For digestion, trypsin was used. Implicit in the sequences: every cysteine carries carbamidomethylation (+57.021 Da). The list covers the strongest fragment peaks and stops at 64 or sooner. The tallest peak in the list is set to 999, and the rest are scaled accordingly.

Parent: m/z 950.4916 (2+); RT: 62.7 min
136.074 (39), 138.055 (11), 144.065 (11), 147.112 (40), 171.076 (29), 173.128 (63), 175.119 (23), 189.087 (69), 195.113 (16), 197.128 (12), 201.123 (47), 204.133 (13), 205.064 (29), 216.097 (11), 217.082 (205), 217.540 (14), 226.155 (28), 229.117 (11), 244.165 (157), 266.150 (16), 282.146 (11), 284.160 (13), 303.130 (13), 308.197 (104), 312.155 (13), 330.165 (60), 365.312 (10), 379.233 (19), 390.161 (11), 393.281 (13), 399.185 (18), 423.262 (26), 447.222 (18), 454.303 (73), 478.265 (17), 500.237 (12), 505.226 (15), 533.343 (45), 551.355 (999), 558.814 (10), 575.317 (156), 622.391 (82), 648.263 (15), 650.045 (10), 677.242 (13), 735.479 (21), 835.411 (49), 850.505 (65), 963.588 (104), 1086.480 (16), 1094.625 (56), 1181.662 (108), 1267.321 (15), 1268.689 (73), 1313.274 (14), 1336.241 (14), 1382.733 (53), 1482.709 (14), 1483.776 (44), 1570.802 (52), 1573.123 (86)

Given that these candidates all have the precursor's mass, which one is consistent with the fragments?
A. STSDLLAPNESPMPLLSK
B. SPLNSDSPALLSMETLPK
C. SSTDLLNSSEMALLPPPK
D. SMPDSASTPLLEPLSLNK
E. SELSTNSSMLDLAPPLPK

Best fit: E

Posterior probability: 99%
Ion assignments:
m/z 551.355: y5
m/z 217.082: b2
m/z 244.165: y2
m/z 1181.662: y11
m/z 963.588: y9
m/z 308.197: PPL internal
m/z 622.391: y6
m/z 454.303: y4
m/z 1268.689: y12
m/z 189.087: a2
m/z 850.505: y8
m/z 173.128: LS-CO internal
m/z 330.165: b3
m/z 1094.625: y10
m/z 1382.733: y13
m/z 1570.802: y15
m/z 201.123: LS internal
m/z 1483.776: y14
m/z 147.112: y1
m/z 226.155: y2-H2O
m/z 735.479: y7
m/z 379.233: LAPP internal
m/z 399.185: b4-H2O
m/z 195.113: PP internal
m/z 266.150: APP internal
m/z 303.130: STN internal
m/z 312.155: b3-H2O
m/z 500.237: b5-H2O
m/z 229.117: LD internal
m/z 390.161: STNS internal
m/z 216.097: TN internal